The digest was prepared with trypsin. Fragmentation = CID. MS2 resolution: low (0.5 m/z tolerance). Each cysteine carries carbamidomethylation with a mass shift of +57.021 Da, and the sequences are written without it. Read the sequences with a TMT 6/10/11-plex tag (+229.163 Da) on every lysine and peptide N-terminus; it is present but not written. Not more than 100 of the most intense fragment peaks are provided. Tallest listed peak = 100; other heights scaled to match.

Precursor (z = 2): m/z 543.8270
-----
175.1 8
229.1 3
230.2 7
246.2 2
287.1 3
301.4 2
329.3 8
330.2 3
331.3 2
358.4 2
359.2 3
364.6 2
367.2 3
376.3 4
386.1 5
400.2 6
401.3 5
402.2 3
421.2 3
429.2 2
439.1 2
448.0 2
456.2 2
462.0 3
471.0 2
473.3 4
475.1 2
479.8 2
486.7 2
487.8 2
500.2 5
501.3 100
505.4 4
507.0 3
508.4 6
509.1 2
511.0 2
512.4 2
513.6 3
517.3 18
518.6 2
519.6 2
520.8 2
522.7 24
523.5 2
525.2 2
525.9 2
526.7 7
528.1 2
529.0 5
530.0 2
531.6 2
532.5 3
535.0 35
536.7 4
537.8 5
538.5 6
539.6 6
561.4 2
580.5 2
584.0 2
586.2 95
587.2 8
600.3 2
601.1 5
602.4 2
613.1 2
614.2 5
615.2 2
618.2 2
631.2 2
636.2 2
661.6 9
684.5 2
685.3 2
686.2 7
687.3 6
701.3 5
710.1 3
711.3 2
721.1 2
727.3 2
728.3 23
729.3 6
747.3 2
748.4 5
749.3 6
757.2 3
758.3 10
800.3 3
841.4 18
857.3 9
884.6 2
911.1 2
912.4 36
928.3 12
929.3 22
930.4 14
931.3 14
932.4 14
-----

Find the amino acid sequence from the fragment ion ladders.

Since the precursor at m/z 543.8270 has charge 2+, its neutral mass is 1085.639 Da.

y series, C-terminal end first, starting from the mass of water plus a proton (19.018):
y1 175.1: +156.1 = R
y3 359.2: +184.1 = a gap (could be A + L/I, or P + S, in either order)
y5 586.2: +227.0 = a gap (could be A + R, or L/I + N, or Q + V, in either order)
y6 701.3: +115.1 = D
What remains between the final y ion and the whole peptide (MH+)? 385.3 = a gap (could be R, or G + V, after taking off the terminal +229.16, in either order)

From the N-terminus, the b series, with one proton (1.007) as its origin:
b1 287.1: +286.1 = G with the terminal +229.16
b2 386.1: +99.0 = V
b3 501.3: +115.2 = D
b5 728.3: +227.0 = a gap (could be A + R, or L/I + N, or Q + V, in either order)
b6 841.4: +113.1 = L/I
b7 912.4: +71.0 = A
The last b ion falls 156.2 short of MH+ minus water, which corresponds to R

What the steps support is GVD(227.0 Da)LAR; they leave the rest open. Each L may be isoleucine.

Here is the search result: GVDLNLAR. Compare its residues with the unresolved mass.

Gap 227.0 -> LN (227.127)
The whole peptide comes to 1085.640 Da, against 1085.639 measured.

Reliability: confident, 99%
Ions assigned: 175.1 -> y1 +R; 359.2 -> y3 +LA; 586.2 -> y5 +LN; 701.3 -> y6 +D; 287.1 -> b1 +G; 386.1 -> b2 +V; 501.3 -> b3 +D; 728.3 -> b5 +LN; 841.4 -> b6 +L; 912.4 -> b7 +A; 535.0 -> precursor-18^2; 587.2 -> y5 13C; 729.3 -> b5 13C